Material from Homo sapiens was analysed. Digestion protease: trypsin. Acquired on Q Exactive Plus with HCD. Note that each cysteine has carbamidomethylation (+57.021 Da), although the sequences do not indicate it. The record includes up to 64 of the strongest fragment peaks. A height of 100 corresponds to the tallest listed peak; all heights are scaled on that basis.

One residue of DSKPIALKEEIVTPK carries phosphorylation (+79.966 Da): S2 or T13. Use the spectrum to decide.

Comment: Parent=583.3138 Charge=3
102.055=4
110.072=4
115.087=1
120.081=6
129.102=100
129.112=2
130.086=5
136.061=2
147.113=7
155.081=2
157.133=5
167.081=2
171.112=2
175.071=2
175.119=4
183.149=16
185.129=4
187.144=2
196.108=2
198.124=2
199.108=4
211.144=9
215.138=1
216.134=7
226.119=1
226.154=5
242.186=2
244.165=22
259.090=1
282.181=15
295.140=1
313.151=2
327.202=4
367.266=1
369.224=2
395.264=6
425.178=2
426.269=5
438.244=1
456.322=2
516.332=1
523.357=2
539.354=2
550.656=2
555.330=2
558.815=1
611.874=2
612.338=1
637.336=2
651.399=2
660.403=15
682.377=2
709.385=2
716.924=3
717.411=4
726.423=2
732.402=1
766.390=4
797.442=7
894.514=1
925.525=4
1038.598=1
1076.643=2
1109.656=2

With the modification on T13 there is a fit to y5 at 637.336, y12^2 at 709.385 and y6 at 766.390; with it on S2 there is not. The site is T13, and the peptide is written DSKPIALKEEIVT(ph)PK.

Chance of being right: 99%
Labelled peaks: y1 +K (147.113), y2 +P (244.165), y3 +T(ph) (425.178), y5 +IV (637.336), y6 +E (766.390), y12^2 (709.385), b6 (612.338), y1-H2O (129.102), y1-NH3 (130.086), y2-H2O (226.154), y3-H3PO4 (327.202), y4-H3PO4 (426.269), y5-H3PO4 (539.354), y7-H3PO4 (797.442), y8-H3PO4 (925.525), y10-H3PO4 (1109.656), y10-H3PO4^2 (555.330), y11-H3PO4^2 (611.874), y12-H3PO4^2 (660.403), b3-H2O (313.151), a2 (175.071), p-H3PO4^3 (550.656), int(PIA) (282.181), int(PIAL) (395.264), immonium E (102.055)